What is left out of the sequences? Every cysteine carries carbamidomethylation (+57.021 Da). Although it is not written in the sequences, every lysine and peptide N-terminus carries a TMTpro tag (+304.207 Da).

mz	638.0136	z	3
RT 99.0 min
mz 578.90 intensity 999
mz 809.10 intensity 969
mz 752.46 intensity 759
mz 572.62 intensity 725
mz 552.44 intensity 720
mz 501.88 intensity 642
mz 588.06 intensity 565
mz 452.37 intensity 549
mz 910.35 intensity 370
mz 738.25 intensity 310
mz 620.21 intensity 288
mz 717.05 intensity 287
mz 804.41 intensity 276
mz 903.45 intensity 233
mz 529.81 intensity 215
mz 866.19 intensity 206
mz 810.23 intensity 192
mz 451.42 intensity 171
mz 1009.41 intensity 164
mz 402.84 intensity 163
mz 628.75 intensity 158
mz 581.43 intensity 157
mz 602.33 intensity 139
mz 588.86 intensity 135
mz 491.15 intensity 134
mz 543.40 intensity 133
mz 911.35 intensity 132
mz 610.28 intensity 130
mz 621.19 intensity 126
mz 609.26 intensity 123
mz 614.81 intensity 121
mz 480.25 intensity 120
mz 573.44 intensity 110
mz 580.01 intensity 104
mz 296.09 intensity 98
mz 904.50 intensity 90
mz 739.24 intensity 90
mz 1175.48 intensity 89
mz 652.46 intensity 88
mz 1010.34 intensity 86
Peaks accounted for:
  578.90 b9-H2O++
  809.10 b13++
  752.46 b12++
  552.44 b8++
  501.88 b7++
  588.06 b9++
  452.37 b6++
  910.35 y8
  738.25 y6
  717.05 b11++
  804.41 b5
  903.45 b6
  866.19 b14++
  1009.41 y9
  402.84 b5++
  543.40 b8-H2O++
  911.35 y8 isotope
  609.26 y5
  480.25 y4
  296.09 y2
  904.50 b6 isotope
  739.24 y6 isotope
  652.46 b10++
  1010.34 y9 isotope
Putative peptide: TIDIGVVTAEEALNY [0.99]
Mods: only the fixed ones | Chemical formula: C79[13C]7H139N17[15N]2O29 | Intensity explained: 73% | From protein: NADH dehydrogenase [ubiquinone] iron-sulfur protein 2, mitochondrial (NDUFS2, O75306) | Protein positions: 272-286 | Neutral mass: 1911.019 Da | Order not fixed by the main ion series: T1-G5

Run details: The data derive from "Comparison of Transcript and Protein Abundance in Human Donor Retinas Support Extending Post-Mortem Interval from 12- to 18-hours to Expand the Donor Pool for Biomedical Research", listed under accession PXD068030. Origin (species): Homo sapiens. Conditions of this sample: material: retina (macular punch inferior to fovea); mixed in multiplex: post-mortem interval 12 h and 18 h, 7 donors; fraction: high pH fraction 21% acetonitrile. The protease here was trypsin. The peptide ions were fragmented by CID; the mass spectrometer was Orbitrap Eclipse. Fragment m/z values are accurate only to about 0.5.